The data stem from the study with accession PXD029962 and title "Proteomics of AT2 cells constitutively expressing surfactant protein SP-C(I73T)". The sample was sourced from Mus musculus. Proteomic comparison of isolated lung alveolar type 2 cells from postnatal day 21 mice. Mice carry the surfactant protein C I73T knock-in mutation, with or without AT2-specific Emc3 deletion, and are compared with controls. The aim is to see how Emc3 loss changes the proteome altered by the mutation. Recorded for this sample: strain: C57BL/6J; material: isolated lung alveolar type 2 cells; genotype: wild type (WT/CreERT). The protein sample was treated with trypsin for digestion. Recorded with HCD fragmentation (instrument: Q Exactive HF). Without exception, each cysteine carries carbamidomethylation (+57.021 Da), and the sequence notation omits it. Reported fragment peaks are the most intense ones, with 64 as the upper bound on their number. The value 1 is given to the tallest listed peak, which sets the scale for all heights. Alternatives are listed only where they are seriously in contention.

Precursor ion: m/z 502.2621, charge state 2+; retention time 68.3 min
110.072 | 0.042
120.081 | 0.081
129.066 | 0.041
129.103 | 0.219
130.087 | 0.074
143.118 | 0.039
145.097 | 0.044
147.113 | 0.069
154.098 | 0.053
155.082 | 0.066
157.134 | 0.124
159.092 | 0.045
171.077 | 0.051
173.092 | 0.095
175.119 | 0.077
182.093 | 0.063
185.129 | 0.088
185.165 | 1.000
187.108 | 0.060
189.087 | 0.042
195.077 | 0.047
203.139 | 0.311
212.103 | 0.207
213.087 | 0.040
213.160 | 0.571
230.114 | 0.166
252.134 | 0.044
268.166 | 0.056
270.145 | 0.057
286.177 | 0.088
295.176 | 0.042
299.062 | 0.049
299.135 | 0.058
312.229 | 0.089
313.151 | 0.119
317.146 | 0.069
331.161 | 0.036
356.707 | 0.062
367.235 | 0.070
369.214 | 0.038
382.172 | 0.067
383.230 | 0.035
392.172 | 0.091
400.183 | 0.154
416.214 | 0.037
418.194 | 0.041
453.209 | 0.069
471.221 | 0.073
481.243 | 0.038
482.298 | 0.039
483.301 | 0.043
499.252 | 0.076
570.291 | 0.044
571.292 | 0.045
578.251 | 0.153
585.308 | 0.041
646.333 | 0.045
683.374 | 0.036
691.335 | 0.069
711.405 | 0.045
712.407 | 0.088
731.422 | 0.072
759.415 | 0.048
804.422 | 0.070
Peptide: QALLWGCR
Chance of being right: 90%
PTMs: only the fixed ones
Calculated monoisotopic mass: 1002.5069 Da
Explained intensity: 10%
Cleavages seen: 5 of 7
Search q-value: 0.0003
Protein match: 1-phosphatidylinositol 4,5-bisphosphate phosphodiesterase beta-3 (Plcb3, P51432)
Taxon: Mus musculus
Observed mass: 1002.510 Da
Order not fixed by the main ion series: Q1-A2, G6-C7
Explained peaks: imm. W (159.092) | y_1 (175.119) | b_2-H2O (182.093) | b_3-H2O (295.176) | y_3 (392.172) | y_4 (578.251) | y_5 (691.335) | y_6 (804.422)